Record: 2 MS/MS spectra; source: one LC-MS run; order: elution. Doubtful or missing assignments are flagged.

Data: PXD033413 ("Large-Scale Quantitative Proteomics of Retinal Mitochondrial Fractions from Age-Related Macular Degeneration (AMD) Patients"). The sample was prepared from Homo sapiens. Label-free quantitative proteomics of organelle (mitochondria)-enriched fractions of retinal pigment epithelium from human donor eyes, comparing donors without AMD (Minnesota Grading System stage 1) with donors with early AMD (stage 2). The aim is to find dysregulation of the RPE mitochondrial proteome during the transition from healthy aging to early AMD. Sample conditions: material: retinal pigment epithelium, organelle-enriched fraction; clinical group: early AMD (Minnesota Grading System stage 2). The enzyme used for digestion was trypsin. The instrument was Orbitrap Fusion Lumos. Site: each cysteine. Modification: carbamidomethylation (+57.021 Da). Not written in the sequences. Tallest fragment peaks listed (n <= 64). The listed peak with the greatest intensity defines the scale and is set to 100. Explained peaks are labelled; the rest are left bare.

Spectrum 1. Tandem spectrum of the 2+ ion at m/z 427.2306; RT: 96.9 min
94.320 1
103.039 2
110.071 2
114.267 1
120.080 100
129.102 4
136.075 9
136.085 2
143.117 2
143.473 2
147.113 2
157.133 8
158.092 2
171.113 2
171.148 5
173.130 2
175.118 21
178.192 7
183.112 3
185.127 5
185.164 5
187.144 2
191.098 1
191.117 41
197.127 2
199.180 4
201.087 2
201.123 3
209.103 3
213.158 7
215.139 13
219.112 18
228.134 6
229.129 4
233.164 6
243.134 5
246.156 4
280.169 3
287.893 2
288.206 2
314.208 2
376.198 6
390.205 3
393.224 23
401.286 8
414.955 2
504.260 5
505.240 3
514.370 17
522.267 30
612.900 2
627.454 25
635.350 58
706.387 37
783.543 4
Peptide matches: unidentified
Observed mass: 852.447 Da

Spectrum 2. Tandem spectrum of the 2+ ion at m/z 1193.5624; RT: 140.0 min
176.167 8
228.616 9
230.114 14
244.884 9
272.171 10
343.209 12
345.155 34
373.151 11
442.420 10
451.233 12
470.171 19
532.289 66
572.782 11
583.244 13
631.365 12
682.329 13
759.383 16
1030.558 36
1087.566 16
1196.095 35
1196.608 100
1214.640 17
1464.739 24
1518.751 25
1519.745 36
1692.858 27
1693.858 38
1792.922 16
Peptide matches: not identified
Observed mass: 2385.110 Da